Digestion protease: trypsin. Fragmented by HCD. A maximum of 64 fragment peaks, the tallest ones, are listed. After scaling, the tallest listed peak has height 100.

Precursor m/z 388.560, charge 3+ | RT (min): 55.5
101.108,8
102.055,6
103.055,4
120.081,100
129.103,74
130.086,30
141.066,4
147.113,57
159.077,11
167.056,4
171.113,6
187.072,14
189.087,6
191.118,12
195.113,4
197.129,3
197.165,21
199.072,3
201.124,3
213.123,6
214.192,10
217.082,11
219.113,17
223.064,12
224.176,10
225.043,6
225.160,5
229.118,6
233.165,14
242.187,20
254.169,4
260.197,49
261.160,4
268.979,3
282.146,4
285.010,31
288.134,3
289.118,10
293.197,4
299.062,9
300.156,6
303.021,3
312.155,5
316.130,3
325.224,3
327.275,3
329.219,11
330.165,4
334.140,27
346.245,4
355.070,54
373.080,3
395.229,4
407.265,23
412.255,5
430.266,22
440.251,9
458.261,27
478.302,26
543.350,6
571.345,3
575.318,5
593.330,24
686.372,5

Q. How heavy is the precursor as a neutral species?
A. In daltons, 1162.658, from (m/z − 1.00728) × 3.

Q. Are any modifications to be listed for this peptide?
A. No modifications to list.

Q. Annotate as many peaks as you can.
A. y1 (147.113) | y2 (260.197) | y3 (407.265) | y4 (478.302) | y5 (593.330) | b2 (242.187) | b3 (329.219) | b4 (458.261) | b5 (571.345) | b6 (686.372) | y1-H2O (129.103) | y1-NH3 (130.086) | y5-H2O (575.318) | b2-H2O (224.176) | b2-NH3 (225.160) | b4-H2O (440.251) | a1 (101.108) | a2 (214.192) | a4 (430.266) | a5 (543.350) | internal DA-CO (159.077) | internal DA (187.072) | internal SE-CO (189.087) | internal AF-CO (191.118) | internal SE-H2O (199.072) | internal IS (201.124) | internal SE (217.082) | internal AF (219.113) | internal LD (229.118) | internal FL-CO (233.165) | internal FL (261.160) | internal LDA (300.156) | internal ISE-H2O (312.155) | internal ISE (330.165) | internal DAF (334.140) | immonium E (102.055) | immonium F (120.081)

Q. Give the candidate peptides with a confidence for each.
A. KISELDAFLK - secure, 99%

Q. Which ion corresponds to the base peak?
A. m/z 120.081 is labelled immonium F, which refers to the immonium ion of phenylalanine.